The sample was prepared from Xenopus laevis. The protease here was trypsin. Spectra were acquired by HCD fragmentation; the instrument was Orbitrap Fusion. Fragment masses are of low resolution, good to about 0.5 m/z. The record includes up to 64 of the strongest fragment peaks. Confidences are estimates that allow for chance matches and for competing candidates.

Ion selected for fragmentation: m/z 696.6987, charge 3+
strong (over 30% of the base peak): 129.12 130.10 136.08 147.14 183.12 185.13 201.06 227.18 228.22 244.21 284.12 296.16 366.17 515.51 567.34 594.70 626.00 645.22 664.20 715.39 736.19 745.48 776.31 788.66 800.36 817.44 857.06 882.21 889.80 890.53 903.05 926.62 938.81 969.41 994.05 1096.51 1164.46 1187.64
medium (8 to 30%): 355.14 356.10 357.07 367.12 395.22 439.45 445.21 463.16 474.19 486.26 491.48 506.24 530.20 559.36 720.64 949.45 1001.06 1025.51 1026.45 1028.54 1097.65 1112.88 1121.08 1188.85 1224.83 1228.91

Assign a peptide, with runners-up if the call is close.
VLPGEYEIFASHPTWTLK
How sure: confident
Competing matches: nothing close

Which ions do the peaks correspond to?
y1: 147.14
y6: 745.48
y8: 969.41
y10: 1187.64
y12²⁺: 715.39
y15²⁺: 889.80
y16²⁺: 938.81
y16³⁺: 626.00
y1-H2O: 129.12
a2: 185.13
y10²⁺ or b11-H2O²⁺: 594.70
imm. Y: 136.08